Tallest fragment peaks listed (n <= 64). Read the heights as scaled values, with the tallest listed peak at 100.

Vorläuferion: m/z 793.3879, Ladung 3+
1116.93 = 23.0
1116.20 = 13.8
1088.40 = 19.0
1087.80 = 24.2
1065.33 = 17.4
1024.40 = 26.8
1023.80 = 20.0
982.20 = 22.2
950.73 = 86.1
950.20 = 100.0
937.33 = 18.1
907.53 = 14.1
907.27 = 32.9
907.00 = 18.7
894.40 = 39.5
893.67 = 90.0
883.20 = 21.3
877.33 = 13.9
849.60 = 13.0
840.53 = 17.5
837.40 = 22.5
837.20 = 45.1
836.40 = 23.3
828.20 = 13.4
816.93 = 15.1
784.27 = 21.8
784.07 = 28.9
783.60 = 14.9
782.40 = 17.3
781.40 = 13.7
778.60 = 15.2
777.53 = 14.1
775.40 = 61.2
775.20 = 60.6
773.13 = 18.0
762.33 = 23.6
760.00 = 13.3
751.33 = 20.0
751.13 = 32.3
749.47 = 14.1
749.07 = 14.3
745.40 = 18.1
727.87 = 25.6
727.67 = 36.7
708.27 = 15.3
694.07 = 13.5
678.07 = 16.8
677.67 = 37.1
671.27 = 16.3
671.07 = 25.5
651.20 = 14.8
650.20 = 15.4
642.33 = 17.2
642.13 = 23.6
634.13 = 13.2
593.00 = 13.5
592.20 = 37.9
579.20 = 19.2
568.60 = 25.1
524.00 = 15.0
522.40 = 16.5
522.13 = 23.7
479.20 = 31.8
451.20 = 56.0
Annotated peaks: 479.20: y4+; 592.20: y5+ +I; 762.33: y7+ +GI; 877.33: y8+ +D; 1024.40: y9+ +F; 836.40: b5+; 937.33: b6+ +T; 642.33: b9++ +QAM[Oxidation]; 677.67: b10++ +A; 751.13: b11++ +F; 837.20: b13++ +DG; 893.67: b14++ +I; 950.20: b15++ +I
Candidate: [TMTpro]-SVDETTQAM[Oxidation]AFDGIIFQGQ, probability 0.90
Modified residues: a TMTpro tag on the N-terminus and oxidation on M9; Calculated monoisotopic mass: 2377.1432 Da; Precursor error: -0.6 ppm; Bond coverage: 9 of 18; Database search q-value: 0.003; Source protein: Splicing factor U2AF 65 kDa subunit (U2AF2, P26368); Species: Homo sapiens; Specificity: one end was not made by the enzyme; Residues the ladder does not order: S1-T5, Q7-M9, F16-Q19

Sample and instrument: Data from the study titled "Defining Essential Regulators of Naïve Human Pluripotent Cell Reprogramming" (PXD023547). Material from Homo sapiens was analysed. The sample: material: pluripotent stem cell chromatin; extract: anti-PCGF3+5 chromatin immunoprecipitation (RIME). The digestion used trypsin. Instrument = Orbitrap Fusion Lumos; fragmentation = CID. Low-resolution MS/MS; allow 0.5 m/z on fragment masses.